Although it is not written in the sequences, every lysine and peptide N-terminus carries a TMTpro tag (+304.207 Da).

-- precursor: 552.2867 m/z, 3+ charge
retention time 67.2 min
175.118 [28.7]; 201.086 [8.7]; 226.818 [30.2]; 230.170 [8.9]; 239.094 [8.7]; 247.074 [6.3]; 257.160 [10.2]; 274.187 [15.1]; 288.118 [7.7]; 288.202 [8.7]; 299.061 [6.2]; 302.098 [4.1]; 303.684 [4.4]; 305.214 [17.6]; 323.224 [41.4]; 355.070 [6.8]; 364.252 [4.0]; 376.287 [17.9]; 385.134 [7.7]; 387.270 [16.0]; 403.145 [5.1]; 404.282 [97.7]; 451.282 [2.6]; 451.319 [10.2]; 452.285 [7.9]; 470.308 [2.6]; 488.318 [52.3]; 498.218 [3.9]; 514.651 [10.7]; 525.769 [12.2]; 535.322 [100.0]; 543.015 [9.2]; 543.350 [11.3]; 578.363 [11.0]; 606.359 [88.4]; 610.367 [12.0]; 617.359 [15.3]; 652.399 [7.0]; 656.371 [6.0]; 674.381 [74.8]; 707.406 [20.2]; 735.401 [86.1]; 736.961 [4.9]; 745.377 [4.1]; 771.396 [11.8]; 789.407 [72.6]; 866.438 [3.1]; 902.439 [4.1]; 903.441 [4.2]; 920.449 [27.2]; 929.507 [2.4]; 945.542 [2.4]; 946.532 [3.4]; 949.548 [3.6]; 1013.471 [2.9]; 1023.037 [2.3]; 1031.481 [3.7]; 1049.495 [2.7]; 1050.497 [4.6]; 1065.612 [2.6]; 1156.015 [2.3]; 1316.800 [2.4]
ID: VMAEMDGETIVR (very strong, 99%)
Mass error: -0.5 ppm; Share of listed intensity explained: 77%; Protein match: NADH-quinone oxidoreductase subunit C/D (nuoC, Q6MIR5); Position in protein: 194-205; Order taken from the database: none
Fragment annotation: 175.118 is y1, 201.086 is int AE, 247.074 is int MD, 257.160 is y2-NH3, 274.187 is y2, 288.118 is int GET, 302.098 is int DGE, 305.214 is whole tag, 376.287 is a1, 387.270 is y3, 403.145 is int DGET, 404.282 is b1, 470.308 is y4-H2O, 488.318 is y4, 535.322 is b2, 578.363 is a3, 606.359 is b3, 617.359 is y5, 656.371 is y6-H2O, 674.381 is y6, 707.406 is a4, 735.401 is b4, 771.396 is y7-H2O, 789.407 is y7, 866.438 is b5, 902.439 is y8-H2O, 903.441 is y8-H2O M+1, 920.449 is y8, 1031.481 is y9-H2O, 1049.495 is y9

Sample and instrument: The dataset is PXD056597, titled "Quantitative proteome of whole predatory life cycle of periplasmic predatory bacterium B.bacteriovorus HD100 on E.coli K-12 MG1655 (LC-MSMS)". The sample analysed here came from Bdellovibrio bacteriovorus HD100. Sample details: strain: HD100 and K-12 MG1655; material: cell pellet; genotype: wild type; medium: Ca/HEPES buffer. The digestion used trypsin. Instrument = Orbitrap Fusion Lumos.